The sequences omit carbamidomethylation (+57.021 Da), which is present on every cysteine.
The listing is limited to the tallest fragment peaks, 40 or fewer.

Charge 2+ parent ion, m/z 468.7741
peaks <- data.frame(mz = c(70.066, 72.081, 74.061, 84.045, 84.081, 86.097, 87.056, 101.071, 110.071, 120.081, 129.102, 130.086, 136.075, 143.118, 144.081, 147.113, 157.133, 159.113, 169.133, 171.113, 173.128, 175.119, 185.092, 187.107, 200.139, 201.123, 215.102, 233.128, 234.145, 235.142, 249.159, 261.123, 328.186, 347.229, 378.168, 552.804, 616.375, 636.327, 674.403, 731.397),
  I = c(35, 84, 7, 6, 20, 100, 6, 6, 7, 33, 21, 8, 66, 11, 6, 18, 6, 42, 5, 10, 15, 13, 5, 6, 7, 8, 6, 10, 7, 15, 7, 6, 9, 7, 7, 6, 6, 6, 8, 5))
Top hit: VYDVILSK (prob. 50%); or VYDVLISK (prob. 50%)
Mass alone cannot separate the I and L versions.
Measured neutral mass: 935.534 Da
Peak annotations (best match):
86.097	Imm-L/I
72.081	Imm-V
136.075	Imm-Y
129.102	y1-H2O
84.081	Imm-K-NH3
147.113	y1
173.128	LS-CO internal
235.142	a2
328.186	DVI internal
130.086	y1-NH3
201.123	LS internal
674.403	y6
234.145	y2
347.229	y3
378.168	b3
187.107	DV-CO internal
215.102	DV internal

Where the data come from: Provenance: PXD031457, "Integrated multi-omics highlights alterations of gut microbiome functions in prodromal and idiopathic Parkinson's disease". The sample: organism: human gut metagenome; material: feces. Proteolysis: trypsin. Mass spectrometer used: Q Exactive HF.